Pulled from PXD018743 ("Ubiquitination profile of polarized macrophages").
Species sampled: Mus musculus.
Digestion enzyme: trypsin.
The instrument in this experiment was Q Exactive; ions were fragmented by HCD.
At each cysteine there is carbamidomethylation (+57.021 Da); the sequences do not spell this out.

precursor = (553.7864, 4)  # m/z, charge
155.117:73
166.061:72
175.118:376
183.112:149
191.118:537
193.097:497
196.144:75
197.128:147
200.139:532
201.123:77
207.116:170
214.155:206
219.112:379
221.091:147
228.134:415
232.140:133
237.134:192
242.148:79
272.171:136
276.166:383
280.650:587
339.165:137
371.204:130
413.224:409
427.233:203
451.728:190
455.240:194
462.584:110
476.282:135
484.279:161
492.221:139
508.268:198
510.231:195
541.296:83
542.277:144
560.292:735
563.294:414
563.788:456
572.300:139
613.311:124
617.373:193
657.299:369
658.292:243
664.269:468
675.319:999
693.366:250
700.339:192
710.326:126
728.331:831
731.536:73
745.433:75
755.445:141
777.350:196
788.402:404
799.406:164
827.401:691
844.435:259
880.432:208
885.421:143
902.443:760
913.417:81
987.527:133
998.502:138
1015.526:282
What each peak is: 175.118: y1 +R; 276.166: y2 +T; 413.224: y3 +H; 207.116: y3²⁺; 560.292: y4 +F; 280.650: y4²⁺; 675.319: y5 +D; 788.402: y6 +I; 902.443: y7 +N; 451.728: y7²⁺; 1015.526: y8 +I; 508.268: y8²⁺; 572.300: y9²⁺ +Q; 693.366: y10²⁺ +K(+114.04); 462.584: y10³⁺; 219.112: b2 +AF; 455.240: b4 +VH; 657.299: b6 +SD; 728.331: b7 +A; 827.401: b8 +V; 658.292: y5-NH3; 885.421: y7-NH3; 998.502: y8-NH3; 563.294: y9-H2O²⁺; 563.788: y9-NH3²⁺; 710.326: b7-H2O; 191.118: a2; 700.339: a7; 799.406: a8; 200.139: internal IN-CO; 214.155: internal QI-CO; 228.134: internal IN; 237.134: internal VH; 242.148: internal QI; 371.204: internal K(+114.04)Q
Ranking:
* AFVHSDAVK(+114.04)QINIDFHTR: 99%
Modifications: a diglycine remnant of ubiquitin on K9 | Calculated monoisotopic mass: 2211.1185 Da | Share of listed intensity explained: 73% | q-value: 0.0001 | Protein's organism: Mus musculus